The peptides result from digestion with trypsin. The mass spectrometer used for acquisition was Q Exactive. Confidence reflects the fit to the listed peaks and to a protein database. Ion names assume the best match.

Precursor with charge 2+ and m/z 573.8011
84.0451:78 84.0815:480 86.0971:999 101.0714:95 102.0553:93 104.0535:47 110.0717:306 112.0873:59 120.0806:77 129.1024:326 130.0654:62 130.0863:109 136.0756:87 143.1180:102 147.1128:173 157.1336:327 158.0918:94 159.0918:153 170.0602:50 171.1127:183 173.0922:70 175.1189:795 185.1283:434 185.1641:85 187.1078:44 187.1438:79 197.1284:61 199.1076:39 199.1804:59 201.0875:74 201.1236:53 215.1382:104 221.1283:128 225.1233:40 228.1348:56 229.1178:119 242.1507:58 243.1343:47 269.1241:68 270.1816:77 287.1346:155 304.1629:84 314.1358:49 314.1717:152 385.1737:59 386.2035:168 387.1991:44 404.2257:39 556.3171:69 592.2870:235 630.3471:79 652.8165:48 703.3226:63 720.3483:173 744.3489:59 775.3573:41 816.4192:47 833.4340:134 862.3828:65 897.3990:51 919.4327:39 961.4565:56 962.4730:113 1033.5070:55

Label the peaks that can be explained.
175.1189 y1
404.2257 y3
592.2870 y5
720.3483 y6
833.4340 y7
962.4730 y8
1033.5070 y9
185.1283 b2
314.1717 b3
158.0918 y1-NH3
387.1991 y3-NH3
703.3226 y6-NH3
157.1336 a2
173.0922 int AE-CO
201.0875 int AE
215.1382 int EL-CO
225.1233 int EL-H2O
242.1507 int LQ
243.1343 int EL
84.0451 Imm-E-H2O
86.0971 Imm-L/I
101.0714 Imm-Q
102.0553 Imm-E
104.0535 Imm-M
112.0873 Imm-R-NH3

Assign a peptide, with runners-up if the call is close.
LAELQGMQTR (99%)

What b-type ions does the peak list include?
b2 and b3.

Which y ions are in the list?
y1, y3, y5, y6, y7, y8 and y9.

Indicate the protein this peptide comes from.
Uncharacterized protein (MXAN_7136, Q1CWH4), residues 233 to 242.

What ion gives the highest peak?
Peak at m/z 86.0971, assigned Imm-L/I: the immonium ion of leucine or isoleucine.